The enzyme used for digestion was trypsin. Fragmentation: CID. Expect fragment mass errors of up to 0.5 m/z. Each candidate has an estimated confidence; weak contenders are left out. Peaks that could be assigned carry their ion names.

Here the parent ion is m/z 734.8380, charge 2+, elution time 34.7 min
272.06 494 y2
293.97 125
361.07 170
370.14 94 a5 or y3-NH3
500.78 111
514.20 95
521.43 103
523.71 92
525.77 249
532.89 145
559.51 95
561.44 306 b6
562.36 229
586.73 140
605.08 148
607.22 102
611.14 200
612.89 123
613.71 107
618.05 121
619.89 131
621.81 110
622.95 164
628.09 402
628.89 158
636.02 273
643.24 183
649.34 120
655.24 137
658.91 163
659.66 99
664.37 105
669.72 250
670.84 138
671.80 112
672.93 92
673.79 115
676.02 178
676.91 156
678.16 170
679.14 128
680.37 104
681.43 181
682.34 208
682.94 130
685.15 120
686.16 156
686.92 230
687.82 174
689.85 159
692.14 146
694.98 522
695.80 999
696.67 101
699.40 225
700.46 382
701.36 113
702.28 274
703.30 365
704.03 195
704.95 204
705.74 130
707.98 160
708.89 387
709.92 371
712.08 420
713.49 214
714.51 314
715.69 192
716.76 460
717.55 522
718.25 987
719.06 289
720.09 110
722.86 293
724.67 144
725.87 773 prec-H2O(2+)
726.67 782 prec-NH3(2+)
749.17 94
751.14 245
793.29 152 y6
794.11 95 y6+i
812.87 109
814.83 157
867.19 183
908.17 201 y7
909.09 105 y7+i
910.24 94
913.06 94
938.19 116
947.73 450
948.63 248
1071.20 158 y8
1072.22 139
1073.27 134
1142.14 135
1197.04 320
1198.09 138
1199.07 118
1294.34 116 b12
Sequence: IAAAAYDYENDPR
How sure: 0.99
Calculated monoisotopic mass: 1467.6630 Da
Intensity explained: 15%
Precursor neutral mass: 1467.661 Da
Residues the ladder does not order: I1-A5, Y8-D11